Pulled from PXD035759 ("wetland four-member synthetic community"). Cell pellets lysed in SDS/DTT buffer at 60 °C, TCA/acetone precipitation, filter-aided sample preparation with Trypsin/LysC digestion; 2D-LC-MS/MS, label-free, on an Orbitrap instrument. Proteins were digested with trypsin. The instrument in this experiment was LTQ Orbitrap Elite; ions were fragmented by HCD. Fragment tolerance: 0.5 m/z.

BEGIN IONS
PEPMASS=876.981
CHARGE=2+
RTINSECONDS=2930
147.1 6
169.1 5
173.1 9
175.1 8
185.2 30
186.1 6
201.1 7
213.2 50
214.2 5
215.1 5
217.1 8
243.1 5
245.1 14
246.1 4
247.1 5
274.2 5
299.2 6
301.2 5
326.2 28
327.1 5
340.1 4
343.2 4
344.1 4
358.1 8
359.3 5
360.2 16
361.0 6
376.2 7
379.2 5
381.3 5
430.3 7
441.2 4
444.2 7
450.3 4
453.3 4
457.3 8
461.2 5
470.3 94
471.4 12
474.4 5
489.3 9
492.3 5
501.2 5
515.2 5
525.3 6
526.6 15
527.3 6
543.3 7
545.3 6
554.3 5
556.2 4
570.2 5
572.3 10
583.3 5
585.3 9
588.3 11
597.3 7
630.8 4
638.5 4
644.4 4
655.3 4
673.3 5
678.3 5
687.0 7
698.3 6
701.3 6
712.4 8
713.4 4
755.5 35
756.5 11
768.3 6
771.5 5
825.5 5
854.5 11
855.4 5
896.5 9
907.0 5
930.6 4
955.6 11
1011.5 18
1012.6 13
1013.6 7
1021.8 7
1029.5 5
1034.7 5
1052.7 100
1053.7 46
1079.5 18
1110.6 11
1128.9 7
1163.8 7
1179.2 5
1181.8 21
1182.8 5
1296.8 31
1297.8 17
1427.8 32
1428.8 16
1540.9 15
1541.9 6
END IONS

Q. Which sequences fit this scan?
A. LVIMDEPTVGLDPVVR
Certainty: secure

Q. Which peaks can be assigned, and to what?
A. 175.1 (y1), 185.2 (a2), 213.2 (b2), 274.2 (y2), 326.2 (b3), 453.3 (y4-NH3), 457.3 (b4), 470.3 (y4), 471.4 (y4 13C), 554.3 (b5-H2O), 572.3 (b5), 585.3 (y5), 701.3 (b6), 755.5 (y7), 756.5 (y7 13C), 854.5 (y8), 855.4 (y8 13C), 955.6 (y9), 1034.7 (y10-H2O), 1052.7 (y10), 1053.7 (y10 13C), 1163.8 (y11-H2O), 1181.8 (y11), 1182.8 (y11 13C), 1296.8 (y12), 1297.8 (y12 13C), 1427.8 (y13), 1428.8 (y13 13C), 1540.9 (y14), 1541.9 (y14 13C)

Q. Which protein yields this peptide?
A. ABC transporter related (Ccel_0966, B8I968, Ruminiclostridium cellulolyticum), residues 150 to 165.

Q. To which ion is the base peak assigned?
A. The annotation at m/z 1052.7 is y10, which stands for the last 10 residues (PTVGLDPVVR), charge 1+.

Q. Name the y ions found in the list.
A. y1, y2, y4, y5, y7, y8, y9, y10, y11, y12, y13 and y14.